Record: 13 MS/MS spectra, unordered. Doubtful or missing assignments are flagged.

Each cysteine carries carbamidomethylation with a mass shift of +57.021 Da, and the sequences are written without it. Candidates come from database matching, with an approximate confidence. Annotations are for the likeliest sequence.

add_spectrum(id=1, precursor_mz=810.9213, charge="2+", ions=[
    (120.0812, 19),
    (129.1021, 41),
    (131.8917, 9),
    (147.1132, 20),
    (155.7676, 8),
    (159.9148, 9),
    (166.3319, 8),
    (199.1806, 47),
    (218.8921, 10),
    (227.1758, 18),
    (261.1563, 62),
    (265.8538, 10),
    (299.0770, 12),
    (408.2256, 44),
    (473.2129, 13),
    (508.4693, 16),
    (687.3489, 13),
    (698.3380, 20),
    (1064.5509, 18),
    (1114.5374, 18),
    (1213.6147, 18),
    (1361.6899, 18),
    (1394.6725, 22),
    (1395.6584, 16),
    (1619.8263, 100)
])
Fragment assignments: 120.0812: imm F; 129.1021: y1-H2O; 147.1132: y1; 199.1806: a2; 227.1758: b2; 261.1563: y2; 408.2256: y3; 1064.5509: y9; 1213.6147: b12; 1394.6725: y13
Top candidate: LLTGGN(deam)DRNATVFNK [80%]

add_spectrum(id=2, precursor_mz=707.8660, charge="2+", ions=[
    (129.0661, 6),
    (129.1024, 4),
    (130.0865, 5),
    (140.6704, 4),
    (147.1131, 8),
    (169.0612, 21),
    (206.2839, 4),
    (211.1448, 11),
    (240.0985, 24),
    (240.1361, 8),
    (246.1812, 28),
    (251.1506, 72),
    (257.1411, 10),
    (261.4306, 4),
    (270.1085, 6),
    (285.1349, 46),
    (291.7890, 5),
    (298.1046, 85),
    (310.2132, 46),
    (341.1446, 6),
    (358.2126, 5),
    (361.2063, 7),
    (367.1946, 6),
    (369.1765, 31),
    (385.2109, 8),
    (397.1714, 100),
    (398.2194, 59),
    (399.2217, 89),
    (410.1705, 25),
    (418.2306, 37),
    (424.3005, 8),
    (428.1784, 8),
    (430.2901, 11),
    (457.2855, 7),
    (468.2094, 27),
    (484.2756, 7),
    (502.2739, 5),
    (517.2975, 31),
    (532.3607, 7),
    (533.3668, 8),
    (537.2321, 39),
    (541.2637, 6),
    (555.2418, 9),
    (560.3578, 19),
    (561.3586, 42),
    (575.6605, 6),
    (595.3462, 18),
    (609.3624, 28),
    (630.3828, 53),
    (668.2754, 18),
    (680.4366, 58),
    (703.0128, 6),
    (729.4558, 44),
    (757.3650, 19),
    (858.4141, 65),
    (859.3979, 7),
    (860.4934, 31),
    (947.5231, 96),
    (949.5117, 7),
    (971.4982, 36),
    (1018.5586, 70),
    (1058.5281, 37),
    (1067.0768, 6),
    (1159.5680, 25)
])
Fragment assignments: 129.1024: y1-H2O; 130.0865: y1-NH3; 147.1131: y1; 169.0612: b2; 246.1812: y2; 270.1085: a3; 298.1046: b3; 361.2063: y3; 369.1765: a4; 385.2109: int. LVGD; 397.1714: b4; 418.2306: y4; 468.2094: b5; 517.2975: y5; 537.2321: b6-H2O; 555.2418: b6; 630.3828: y6; 668.2754: b7-H2O; 729.4558: y7; 860.4934: y8; 947.5231: y9; 1018.5586: y10
Top candidate: AN(-nh3)EVASMVLVGDVK [75%]

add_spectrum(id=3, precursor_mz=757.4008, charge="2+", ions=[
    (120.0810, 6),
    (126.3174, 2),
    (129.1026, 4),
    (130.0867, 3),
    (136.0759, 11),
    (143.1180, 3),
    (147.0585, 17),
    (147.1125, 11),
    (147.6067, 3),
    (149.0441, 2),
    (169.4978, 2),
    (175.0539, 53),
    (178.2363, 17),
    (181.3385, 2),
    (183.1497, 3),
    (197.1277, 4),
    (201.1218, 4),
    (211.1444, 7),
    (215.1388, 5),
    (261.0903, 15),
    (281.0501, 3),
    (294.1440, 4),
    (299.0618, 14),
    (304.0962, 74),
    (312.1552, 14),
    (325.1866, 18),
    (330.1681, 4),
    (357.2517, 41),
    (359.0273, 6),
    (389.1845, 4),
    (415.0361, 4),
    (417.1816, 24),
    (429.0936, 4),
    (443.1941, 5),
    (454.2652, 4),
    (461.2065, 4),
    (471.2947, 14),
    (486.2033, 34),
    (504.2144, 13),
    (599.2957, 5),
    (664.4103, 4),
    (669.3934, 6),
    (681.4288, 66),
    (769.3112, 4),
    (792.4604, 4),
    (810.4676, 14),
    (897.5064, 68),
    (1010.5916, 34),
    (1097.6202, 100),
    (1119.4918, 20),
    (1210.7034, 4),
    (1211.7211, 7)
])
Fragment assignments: 129.1026: y1-H2O; 130.0867: y1-NH3; 147.0585: a1; 147.1125: y1; 175.0539: b1; 183.1497: int. PL-CO; 201.1218: int. IS; 211.1444: int. PL; 304.0962: b2; 312.1552: int. EIS-H2O; 325.1866: int. PLN; 330.1681: int. EIS; 357.2517: y3; 389.1845: a3; 417.1816: b3; 454.2652: y4-NH3; 471.2947: y4; 486.2033: b4-H2O; 504.2144: b4; 599.2957: b5-H2O; 664.4103: y6-NH3; 681.4288: y6; 792.4604: y7-H2O; 810.4676: y7; 897.5064: y8; 1010.5916: y9; 1097.6202: y10; 1210.7034: y11
Top candidate: (carb)-MEISLSEPLNPIK [90%]
Order not shown by the fragments: P8-L9, P11-I12

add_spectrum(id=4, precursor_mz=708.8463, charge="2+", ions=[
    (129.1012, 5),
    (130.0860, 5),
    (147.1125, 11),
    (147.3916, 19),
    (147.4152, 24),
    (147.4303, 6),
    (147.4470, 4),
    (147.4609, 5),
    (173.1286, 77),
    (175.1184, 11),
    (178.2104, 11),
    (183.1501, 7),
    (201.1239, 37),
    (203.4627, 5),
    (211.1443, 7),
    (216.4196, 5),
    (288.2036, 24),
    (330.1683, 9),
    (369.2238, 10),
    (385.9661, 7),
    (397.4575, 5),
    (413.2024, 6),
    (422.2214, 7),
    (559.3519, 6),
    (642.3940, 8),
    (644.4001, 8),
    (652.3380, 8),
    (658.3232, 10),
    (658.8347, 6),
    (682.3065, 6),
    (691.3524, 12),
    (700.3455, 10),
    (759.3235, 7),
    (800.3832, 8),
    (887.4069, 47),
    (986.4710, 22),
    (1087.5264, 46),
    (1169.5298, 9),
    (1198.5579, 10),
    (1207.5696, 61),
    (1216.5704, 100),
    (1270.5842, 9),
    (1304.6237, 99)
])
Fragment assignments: 129.1012: y1-H2O; 130.0860: y1-NH3; 147.1125: y1; 173.1286: a2; 201.1239: b2; 330.1683: b3; 413.2024: b4-H2O; 422.2214: y4; 658.3232: y13^2; 700.3455: precursor-NH3^2; 800.3832: y8; 887.4069: y9; 986.4710: y10; 1087.5264: y11; 1169.5298: b12; 1198.5579: y12-H2O; 1216.5704: y12; 1270.5842: b13
Top candidate: TVETVSGEAVSSTK + a sodium ion in place of a proton (+21.982 Da) (site open) [90%]
Taxon: Trichoplusia ni

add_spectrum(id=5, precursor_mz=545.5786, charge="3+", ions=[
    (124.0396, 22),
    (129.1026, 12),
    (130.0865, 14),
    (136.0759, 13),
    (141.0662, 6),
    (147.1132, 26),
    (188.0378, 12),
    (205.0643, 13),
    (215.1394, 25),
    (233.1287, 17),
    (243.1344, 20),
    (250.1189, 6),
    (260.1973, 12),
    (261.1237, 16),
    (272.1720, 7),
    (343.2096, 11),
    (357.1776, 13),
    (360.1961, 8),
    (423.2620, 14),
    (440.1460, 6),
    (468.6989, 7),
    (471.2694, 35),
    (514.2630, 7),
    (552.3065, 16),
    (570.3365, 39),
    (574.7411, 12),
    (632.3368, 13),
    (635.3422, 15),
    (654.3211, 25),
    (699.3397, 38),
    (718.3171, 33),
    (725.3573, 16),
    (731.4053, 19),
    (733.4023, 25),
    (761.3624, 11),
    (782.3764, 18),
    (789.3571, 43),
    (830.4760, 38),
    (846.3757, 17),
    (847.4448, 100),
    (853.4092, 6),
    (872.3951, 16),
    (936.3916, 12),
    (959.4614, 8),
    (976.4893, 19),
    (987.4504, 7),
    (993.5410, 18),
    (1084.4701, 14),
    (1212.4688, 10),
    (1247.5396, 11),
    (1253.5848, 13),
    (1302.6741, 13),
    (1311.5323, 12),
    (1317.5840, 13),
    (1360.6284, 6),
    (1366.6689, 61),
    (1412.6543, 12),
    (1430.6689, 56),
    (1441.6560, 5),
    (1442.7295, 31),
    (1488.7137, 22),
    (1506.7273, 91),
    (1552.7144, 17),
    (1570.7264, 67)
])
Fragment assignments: 129.1026: y1-H2O; 130.0865: y1-NH3; 136.0759: imm Y; 141.0662: b2-CH4SO; 147.1132: y1; 205.0643: b2; 260.1973: y2; 423.2620: y3; 514.2630: int. LRED; 552.3065: y4; 654.3211: b6-CH4SO; 718.3171: b6; 725.3573: b7-CH4SO; 761.3624: a7; 789.3571: b7; 846.3757: y6; 1212.4688: b10; 1311.5323: b11-CH4SO; 1317.5840: y10; 1412.6543: y11-H2O; 1430.6689: y11
Top candidate: GM(ox)LREDAMM(diox)EYLK [50%]; or GM(ox)LREDAM(diox)MEYLK [40%]
Same sequence; the site is what is uncertain.

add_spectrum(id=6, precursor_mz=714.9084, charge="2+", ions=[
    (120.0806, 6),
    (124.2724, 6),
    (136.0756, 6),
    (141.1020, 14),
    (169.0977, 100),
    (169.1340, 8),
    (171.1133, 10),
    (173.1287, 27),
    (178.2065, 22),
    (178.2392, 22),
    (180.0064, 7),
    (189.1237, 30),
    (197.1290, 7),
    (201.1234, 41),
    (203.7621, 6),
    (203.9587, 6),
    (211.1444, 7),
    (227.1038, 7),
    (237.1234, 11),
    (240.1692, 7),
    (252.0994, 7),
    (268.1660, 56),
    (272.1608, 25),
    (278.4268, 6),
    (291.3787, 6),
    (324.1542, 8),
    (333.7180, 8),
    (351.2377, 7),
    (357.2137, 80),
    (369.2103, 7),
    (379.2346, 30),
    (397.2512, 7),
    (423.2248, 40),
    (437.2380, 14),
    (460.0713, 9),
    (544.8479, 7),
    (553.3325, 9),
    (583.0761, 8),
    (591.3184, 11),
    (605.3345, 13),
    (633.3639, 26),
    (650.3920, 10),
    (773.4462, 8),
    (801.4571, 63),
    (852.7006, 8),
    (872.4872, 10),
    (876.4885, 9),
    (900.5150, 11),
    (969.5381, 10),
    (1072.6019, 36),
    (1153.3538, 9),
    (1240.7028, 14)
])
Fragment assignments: 171.1133: y2-H2O; 173.1287: a2; 189.1237: y2; 201.1234: b2; 268.1660: int. VPA; 272.1608: b3; 324.1542: int. PQ(deam)P; 357.2137: y4; 369.2103: b4; 379.2346: int. PAPL; 423.2248: int. PQ(deam)PV; 437.2380: int. PLPQ(deam); 553.3325: y6; 591.3184: int. PQ(deam)PVPA; 605.3345: int. PAPLPQ(deam); 633.3639: int. PLPQ(deam)PV; 650.3920: b7; 876.4885: b9; 1072.6019: b11; 1240.7028: b13
Top candidate: SLAPAPLPQ(deam)PVPAVA [95%]
Order not shown by the fragments: S1-L2, A5-L7, P8-Q9, P10-V11, P12-A13, V14-A15

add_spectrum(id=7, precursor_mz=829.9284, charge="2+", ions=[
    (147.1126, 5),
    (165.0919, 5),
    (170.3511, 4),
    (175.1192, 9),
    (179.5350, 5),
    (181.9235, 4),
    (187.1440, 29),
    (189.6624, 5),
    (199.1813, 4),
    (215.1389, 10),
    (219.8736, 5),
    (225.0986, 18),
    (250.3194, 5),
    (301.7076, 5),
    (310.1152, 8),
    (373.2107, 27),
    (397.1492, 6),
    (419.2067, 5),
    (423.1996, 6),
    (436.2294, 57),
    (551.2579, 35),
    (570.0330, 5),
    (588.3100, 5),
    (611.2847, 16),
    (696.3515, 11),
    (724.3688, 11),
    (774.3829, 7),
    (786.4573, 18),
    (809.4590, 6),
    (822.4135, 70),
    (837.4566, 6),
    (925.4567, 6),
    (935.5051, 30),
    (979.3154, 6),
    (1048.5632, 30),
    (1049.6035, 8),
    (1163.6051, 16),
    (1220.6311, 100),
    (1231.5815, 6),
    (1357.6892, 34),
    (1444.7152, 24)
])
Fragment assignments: 175.1192: y1; 187.1440: a2; 215.1389: b2; 225.0986: int. SH; 310.1152: int. HGD; 397.1492: int. SHGD; 419.2067: y3-NH3; 423.1996: int. HGDL; 436.2294: y3; 551.2579: y4; 611.2847: b6; 724.3688: b7; 822.4135: y7; 837.4566: b8; 935.5051: y8; 1048.5632: y9; 1163.6051: y10; 1220.6311: y11; 1357.6892: y12; 1444.7152: y13
Top candidate: TLSHGDLIATVN(deam)NFR [99%]
Order not shown by the fragments: T1-L2, A9-V11, N13-F14

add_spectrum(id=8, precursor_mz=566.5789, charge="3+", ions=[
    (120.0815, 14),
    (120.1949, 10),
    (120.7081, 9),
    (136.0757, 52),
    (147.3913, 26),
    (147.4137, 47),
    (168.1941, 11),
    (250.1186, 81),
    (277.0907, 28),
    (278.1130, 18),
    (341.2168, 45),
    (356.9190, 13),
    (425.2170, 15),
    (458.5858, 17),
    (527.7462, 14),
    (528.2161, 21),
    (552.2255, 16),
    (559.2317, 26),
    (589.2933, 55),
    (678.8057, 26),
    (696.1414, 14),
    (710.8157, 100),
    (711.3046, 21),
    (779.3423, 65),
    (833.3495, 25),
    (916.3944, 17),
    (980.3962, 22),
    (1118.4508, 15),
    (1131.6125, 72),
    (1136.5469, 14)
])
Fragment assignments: 120.0815: imm F; 136.0757: imm Y; 250.1186: a2; 278.1130: b2; 559.2317: y9^2; 589.2933: y5; 710.8157: y12^2; 916.3944: y8-CH4SO; 980.3962: y8
Top candidate: NYGFVHM(ox)EN(deam)EEVGR [90%]
Taxon: Trichoplusia ni
Order not shown by the fragments: N1-Y2, G3-V5, M7-N9, E10-R14

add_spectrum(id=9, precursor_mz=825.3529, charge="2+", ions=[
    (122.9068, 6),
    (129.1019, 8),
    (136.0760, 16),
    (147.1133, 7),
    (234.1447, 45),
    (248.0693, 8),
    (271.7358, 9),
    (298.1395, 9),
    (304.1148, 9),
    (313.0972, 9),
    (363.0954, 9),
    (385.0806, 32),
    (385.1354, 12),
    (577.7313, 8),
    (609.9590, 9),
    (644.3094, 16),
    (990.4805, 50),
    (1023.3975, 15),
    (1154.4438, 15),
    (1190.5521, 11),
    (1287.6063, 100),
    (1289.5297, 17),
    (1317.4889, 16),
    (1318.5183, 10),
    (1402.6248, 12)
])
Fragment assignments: 129.1019: y1-H2O; 136.0760: imm Y; 147.1133: y1; 234.1447: y2; 248.0693: b2; 363.0954: b3; 644.3094: y11^2; 1023.3975: b9; 1190.5521: y10; 1287.6063: y11; 1317.4889: b11; 1402.6248: y12
Top candidate: SCDPEAPLMMYVSK plus a sodium ion in place of a proton (+21.982 Da), site not determined [90%]

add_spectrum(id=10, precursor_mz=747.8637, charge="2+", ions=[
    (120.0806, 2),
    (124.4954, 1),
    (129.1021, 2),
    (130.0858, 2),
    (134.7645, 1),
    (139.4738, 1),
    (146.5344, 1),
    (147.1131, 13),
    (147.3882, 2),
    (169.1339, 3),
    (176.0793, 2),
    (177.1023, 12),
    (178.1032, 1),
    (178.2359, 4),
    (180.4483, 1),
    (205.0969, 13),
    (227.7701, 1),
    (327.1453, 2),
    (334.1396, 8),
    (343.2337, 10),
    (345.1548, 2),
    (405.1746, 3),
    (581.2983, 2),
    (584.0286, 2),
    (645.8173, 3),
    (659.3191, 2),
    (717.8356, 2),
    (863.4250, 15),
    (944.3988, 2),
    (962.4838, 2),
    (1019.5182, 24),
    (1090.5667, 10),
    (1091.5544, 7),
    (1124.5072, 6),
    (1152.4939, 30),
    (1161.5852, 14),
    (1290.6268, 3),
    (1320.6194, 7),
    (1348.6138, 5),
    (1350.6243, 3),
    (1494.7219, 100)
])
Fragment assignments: 120.0806: imm F; 129.1021: y1-H2O; 130.0858: y1-NH3; 147.1131: y1; 177.1023: a2; 178.1032: a2 isotope; 205.0969: b2; 334.1396: b3; 343.2337: y3; 405.1746: b4; 581.2983: y13^2; 645.8173: y14^2; 863.4250: y9; 962.4838: y10; 1019.5182: y11; 1152.4939: b13; 1161.5852: y13; 1290.6268: y14; 1320.6194: a15; 1348.6138: b15; 1494.7219: precursor
Top candidate: GFEAAGVTGPGGEPVK + a sodium ion in place of a proton (+21.982 Da) (site open) [90%]
Taxon: Trichoplusia ni

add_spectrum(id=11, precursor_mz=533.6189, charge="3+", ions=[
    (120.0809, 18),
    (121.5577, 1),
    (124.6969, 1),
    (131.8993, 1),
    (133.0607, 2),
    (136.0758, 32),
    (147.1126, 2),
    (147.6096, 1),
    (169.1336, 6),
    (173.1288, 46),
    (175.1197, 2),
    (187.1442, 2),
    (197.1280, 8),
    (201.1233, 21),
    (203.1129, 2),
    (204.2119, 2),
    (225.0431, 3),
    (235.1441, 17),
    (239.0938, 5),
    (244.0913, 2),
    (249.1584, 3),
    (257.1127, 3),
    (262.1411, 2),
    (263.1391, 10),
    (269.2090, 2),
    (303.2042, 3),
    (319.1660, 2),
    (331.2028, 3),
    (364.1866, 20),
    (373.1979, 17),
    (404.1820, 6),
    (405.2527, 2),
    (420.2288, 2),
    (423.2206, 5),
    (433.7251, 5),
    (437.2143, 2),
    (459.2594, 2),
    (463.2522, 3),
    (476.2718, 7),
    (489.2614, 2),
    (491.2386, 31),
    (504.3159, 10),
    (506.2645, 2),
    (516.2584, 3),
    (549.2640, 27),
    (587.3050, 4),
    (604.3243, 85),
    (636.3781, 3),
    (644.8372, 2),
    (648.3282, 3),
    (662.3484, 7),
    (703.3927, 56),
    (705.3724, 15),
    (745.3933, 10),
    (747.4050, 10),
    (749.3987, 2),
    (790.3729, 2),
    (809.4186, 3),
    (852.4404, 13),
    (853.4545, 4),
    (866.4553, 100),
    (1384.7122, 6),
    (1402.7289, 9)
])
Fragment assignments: 120.0809: imm F; 147.1126: y1; 169.1336: a2; 197.1280: b2; 262.1411: y2; 423.2206: int. PPIN(deam); 476.2718: y4; 504.3159: b5; 587.3050: y5-NH3; 604.3243: y5; 644.8372: y11-NH3^2; 705.3724: y6; 747.4050: b7; 852.4404: y7; 1384.7122: y12-H2O; 1402.7289: y12
Top candidate: VPPPIN(deam)QFTQTLDK [80%]; or VPPPINQ(deam)FTQTLDK [15%]
Same sequence; the site is what is uncertain.

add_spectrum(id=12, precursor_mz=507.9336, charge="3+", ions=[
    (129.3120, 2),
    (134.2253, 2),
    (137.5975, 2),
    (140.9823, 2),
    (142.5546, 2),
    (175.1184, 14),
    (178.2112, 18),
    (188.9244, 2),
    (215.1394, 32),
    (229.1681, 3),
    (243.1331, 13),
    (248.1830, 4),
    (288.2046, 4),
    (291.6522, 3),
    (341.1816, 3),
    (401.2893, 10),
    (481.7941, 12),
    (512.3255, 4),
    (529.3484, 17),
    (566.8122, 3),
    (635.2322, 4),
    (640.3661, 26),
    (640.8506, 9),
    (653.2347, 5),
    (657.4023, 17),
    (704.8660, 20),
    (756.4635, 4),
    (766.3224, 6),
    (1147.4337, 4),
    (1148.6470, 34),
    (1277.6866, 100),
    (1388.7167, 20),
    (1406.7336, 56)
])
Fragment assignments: 175.1184: y1; 215.1394: a2; 243.1331: b2; 288.2046: y2; 401.2893: y3; 512.3255: y4-NH3; 529.3484: y4; 635.2322: b6-H2O; 640.3661: y5-NH3; 653.2347: b6; 657.4023: y5; 704.8660: y12^2; 756.4635: y6; 766.3224: b7
Top candidate: LEEADALVQQLLR and an aluminium ion in place of three protons (+23.958 Da), position not fixed by the fragments [90%]
Taxon: Spodoptera frugiperda

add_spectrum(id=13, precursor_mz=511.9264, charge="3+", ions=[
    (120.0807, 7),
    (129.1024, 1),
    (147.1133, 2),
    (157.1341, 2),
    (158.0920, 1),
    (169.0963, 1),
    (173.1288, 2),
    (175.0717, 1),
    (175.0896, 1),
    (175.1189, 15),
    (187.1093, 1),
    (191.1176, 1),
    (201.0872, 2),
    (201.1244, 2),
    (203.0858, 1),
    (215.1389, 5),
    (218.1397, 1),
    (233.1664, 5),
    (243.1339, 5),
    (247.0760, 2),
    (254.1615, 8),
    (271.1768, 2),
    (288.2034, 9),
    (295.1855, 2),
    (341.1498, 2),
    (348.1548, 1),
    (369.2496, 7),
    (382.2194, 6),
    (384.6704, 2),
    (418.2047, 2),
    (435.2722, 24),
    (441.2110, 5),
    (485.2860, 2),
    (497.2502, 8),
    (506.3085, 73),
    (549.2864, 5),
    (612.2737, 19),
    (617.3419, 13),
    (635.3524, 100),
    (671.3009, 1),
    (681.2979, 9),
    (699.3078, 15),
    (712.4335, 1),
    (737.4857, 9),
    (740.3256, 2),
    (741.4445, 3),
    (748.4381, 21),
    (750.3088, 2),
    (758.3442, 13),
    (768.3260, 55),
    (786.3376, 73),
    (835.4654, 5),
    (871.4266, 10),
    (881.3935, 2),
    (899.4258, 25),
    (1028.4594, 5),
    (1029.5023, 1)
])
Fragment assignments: 120.0807: imm F; 158.0920: y1-NH3; 173.1288: int. SL-CO; 175.0717: int. SS; 175.1189: y1; 201.0872: int. EA; 201.1244: int. SL; 215.1389: int. LE-CO; 218.1397: y3^2; 243.1339: int. LE; 254.1615: b2; 271.1768: y2-NH3; 288.2034: y2; 341.1498: b6-H2O^2; 348.1548: int. EAF; 382.2194: b3; 384.6704: b7-H2O^2; 435.2722: y3; 441.2110: b8-H2O^2; 497.2502: b4; 506.3085: y4; 612.2737: b5; 617.3419: y5-H2O; 635.3524: y5; 681.2979: b6-H2O; 699.3078: b6; 748.4381: y6; 758.3442: a7; 768.3260: b7-H2O; 786.3376: b7; 835.4654: y7; 871.4266: a8; 899.4258: b8; 1028.4594: b9
Top candidate: RPQN(deam)DSSLEAFIR [98%]
Order not shown by the fragments: R1-P2

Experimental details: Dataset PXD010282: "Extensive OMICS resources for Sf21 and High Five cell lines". Species listed for the study: Spodoptera frugiperda and Trichoplusia ni. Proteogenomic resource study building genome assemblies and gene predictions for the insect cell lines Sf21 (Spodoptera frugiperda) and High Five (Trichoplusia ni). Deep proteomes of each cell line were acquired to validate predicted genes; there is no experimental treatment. Protein cleavage by trypsin. Note that fragments of known charge are reported as if singly charged.